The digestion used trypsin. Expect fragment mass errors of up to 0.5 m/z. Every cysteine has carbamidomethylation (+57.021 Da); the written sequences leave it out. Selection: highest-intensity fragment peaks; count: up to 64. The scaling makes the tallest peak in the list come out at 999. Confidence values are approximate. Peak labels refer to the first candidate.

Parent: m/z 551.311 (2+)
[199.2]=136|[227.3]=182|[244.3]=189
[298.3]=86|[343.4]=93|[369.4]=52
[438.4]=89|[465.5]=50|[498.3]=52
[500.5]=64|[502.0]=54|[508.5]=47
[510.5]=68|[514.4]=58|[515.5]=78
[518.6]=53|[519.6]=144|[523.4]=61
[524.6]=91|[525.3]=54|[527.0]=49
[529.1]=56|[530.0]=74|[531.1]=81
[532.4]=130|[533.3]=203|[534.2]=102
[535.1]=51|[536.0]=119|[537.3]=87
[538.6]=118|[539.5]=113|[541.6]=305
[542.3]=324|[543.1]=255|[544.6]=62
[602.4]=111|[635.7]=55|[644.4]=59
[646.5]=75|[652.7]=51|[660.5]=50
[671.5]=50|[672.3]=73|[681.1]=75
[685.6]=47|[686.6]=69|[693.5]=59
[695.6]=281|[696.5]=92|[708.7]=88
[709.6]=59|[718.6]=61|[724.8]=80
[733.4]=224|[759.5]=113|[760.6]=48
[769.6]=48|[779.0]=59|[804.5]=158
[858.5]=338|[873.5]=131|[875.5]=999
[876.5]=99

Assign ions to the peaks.
875.5 [y8], 858.5 [b8], 542.3 [parent-H2O++], 733.4 [y6], 244.3 [y2], 227.3 [b2], 804.5 [y7], 199.2 [a2], 759.5 [b7], 602.4 [y5], 876.5 [y8 iso1], 343.4 [y3], 438.4 [y8++], 298.3 [b3], 500.5 [b5], 369.4 [b4], 660.5 [b6], 760.6 [b7 iso1]

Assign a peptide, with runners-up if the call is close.
LIAAMCVVPK, probability 99%

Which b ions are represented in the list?
b2, b3, b4, b5, b6, b7 and b8.

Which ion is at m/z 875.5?
The peak at m/z 875.5 is y8: the last 8 residues (AAMCVVPK), charge 1+.

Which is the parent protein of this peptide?
DUF5580 domain-containing protein (CGI_10010851, K1P5A8), residues 305 to 314 (other genes whose proteins hold it: 2).